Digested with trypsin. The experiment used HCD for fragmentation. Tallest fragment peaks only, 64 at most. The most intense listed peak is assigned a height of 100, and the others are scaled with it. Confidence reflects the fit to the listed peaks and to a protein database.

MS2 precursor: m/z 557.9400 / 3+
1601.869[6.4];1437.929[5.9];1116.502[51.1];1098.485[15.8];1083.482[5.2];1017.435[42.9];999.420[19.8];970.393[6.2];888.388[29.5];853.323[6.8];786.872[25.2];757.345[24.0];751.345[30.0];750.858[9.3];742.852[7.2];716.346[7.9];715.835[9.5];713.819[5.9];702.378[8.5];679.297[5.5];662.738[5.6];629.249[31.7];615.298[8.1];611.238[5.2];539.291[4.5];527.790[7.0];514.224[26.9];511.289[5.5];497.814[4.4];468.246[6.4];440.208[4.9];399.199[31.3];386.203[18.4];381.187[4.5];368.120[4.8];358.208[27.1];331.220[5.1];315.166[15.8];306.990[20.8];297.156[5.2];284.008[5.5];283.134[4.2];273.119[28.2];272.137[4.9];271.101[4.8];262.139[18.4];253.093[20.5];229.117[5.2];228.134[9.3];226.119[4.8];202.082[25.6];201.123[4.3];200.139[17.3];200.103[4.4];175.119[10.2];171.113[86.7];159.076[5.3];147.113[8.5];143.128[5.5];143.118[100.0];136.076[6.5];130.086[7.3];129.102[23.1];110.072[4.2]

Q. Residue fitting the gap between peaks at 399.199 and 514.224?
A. The distance between the peaks is 115.025, which fits the residue mass of aspartate (D), 115.027.

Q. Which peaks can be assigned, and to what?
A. y1 147.113 | y2 262.139 | y3 399.199 | y3++ 200.103 | y4 514.224 | y5 629.249 | y6 757.345 | y7 888.388 | y8 1017.435 | y9 1116.502 | y10++ 615.298 | y12++ 715.835 | y13++ 751.345 | y14++ 786.872 | b2 171.113 | y1-H2O 129.102 | y1-NH3 130.086 | y3-H2O 381.187 | y5-H2O 611.238 | y8-H2O 999.420 | y9-H2O 1098.485 | b6-NH3 539.291 | a2 143.118 | AS internal 159.076 | NI-CO internal 200.139 | VQ(+0.98)-CO internal 201.123 | SN internal 202.082 | NI internal 228.134 | VQ(+0.98) internal 229.117 | DH internal 253.093 | ASN internal 273.119 | SNI-H2O internal 297.156 | SNI internal 315.166 | DDH internal 368.120 | ASNI internal 386.203 | imm. H 110.072

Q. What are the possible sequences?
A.
#1 VAASNIVQ(+0.98)MKDDHDK, 99%

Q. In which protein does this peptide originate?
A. Proteasome subunit beta type-2 (PSMB2, P49721), residues 20 to 34.